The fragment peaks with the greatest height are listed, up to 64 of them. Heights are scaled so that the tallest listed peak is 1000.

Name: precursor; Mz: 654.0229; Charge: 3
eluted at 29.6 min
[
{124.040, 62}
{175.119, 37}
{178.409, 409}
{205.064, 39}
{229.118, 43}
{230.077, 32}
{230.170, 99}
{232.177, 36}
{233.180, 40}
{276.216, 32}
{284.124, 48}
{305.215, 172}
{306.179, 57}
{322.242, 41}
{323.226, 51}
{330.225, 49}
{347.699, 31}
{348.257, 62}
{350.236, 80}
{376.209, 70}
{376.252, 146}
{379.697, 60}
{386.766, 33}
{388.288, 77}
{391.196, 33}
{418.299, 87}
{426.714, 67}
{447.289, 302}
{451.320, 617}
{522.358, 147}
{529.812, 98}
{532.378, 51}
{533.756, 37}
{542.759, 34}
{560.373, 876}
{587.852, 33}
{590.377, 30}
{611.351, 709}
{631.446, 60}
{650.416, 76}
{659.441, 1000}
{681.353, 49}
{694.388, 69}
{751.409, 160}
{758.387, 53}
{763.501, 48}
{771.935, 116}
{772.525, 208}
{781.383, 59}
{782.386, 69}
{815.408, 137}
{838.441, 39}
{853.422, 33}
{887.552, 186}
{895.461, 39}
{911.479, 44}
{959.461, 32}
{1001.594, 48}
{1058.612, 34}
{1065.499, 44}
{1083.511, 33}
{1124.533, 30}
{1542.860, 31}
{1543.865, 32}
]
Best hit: (tmtpro)-AALVIDNGSGM(ox)C(cam)K(tmtpro) (0.99)
Modified residues: a TMTpro tag on the N-terminus, oxidation on M11, carbamidomethylation on C12 and a TMTpro tag on K13 | Formula: C70[13C]14H144N18[15N]4O26S2 | Calculated monoisotopic mass: 1959.0415 Da | Bonds covered: 12 of 12 | Species: Homo sapiens | Measured neutral mass: 1959.047 Da | Stretches of unproven order: none
Annotated peaks: {"GM(ox) internal": 205.064, "ID internal": 229.118, "DN internal": 230.077, "whole tag": 305.215, "y2++": 306.179, "y3-CH4SO++": 347.699, "a1": 348.257, "b1": 376.252, "y3++": 379.697, "b2": 447.289, "y1": 451.320, "a3": 532.378, "b3": 560.373, "y2": 611.351, "a4": 631.446, "b4": 659.441, "y3-CH4SO": 694.388, "y4-CH4SO": 751.409, "y3": 758.387, "b5": 772.525, "y4": 815.408, "y5-CH4SO": 838.441, "b6": 887.552, "y6-CH4SO": 895.461, "y6": 959.461, "b7": 1001.594, "b8": 1058.612, "y8-CH4SO": 1124.533}

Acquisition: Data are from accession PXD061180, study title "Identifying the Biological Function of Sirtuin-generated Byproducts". Sample source (organism): Homo sapiens. Sample details: strain: HCT116; material: cell lysate; extract: soluble fraction after 48-58 °C heat gradient; multiplexed treatments: water control, O-acetyl-ADP-ribose, ADP-ribose, nicotinamide, NAD, AMP (1 mM each). The sample was digested using trypsin. Acquisition: HCD on Orbitrap Fusion Lumos.